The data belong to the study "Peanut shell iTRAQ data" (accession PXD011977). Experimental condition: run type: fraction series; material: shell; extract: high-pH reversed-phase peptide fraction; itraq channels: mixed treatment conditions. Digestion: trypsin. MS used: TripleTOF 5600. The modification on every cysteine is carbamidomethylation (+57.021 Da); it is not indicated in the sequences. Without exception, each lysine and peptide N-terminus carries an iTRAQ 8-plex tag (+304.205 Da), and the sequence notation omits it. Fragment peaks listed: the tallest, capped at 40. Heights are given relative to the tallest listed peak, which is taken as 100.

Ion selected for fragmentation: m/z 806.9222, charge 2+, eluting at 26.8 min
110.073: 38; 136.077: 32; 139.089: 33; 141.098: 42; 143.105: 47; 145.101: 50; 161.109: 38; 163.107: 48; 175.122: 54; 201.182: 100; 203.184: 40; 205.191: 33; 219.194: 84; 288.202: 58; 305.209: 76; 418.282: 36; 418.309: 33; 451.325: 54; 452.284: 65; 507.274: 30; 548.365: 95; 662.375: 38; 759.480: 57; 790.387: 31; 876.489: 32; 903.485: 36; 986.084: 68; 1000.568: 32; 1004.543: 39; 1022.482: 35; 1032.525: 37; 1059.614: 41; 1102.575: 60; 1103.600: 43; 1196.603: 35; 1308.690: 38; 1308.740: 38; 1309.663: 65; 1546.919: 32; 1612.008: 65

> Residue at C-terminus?
Arginine (R).

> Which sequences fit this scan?
LYEIGAGTSEIR
Match probability: 99%
Other candidates: none found

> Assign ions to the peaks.
305.209	intact tag
288.202	y2
175.122	y1
1032.525	y10
903.485	y9
1196.603	b9
418.309	b1
136.077	immonium Y
790.387	y8

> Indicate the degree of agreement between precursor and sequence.
Error in ppm: -29.5 (calculated m/z 806.9460).

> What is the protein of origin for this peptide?
Isovaleryl-CoA dehydrogenase, mitochondrial (Ahy_B03g068491, A0A445A9V4), residues 391 to 402; the same sequence is also encoded elsewhere (other genes: 2).